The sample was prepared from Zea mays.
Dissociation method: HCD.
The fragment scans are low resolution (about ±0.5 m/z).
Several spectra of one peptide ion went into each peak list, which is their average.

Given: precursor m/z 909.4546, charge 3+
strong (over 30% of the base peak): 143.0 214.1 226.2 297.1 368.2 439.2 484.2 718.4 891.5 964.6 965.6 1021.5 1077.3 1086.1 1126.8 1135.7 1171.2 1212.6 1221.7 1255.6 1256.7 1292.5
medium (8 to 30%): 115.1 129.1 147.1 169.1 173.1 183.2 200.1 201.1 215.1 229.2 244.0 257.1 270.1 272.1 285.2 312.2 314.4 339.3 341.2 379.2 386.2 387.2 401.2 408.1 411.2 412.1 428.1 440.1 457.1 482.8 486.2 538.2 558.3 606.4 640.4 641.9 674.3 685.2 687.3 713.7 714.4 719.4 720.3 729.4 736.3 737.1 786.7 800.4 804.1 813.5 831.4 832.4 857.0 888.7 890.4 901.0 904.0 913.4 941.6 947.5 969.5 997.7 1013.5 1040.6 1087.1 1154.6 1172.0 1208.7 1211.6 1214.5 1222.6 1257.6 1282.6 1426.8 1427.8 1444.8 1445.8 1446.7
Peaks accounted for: 147.1 y1, 558.3 y4, 714.4 y5, 813.5 y6, 969.5 y8, 1040.6 y9, 1154.6 y11, 1211.6 y12, 606.4 y12^2+, 1282.6 y13, 1426.8 y15, 857.0 y18^2+, 964.6 y20^2+, 1021.5 y21^2+, 1086.1 y22^2+, 1135.7 y23^2+, 1171.2 y24^2+, 1221.7 y25^2+, 1292.5 y27^2+, 143.0 b2, 214.1 b3, 285.2 b4, 386.2 b5, 457.1 b6, 913.4 b10, 786.7 b18^2+, 129.1 y1-H2O, 368.2 b5-H2O, 439.2 b6-H2O, 538.2 b7-H2O, 115.1 a2, 641.9 b14-H2O^2+ or y13^2+, 685.2 b8 or y14^2+, 713.7 y15^2+ or b16-H2O^2+, 440.1 b6-H2O isotope, 1427.8 y15 isotope
Peptide: AAAATAVELDTNGDGSAGGGAGVVRPQWK
Est. probability: 99%
Not ruled out: n/a
Formula: C115H184N36O41
Calculated monoisotopic mass: 2725.3420 Da
Matched intensity: 45%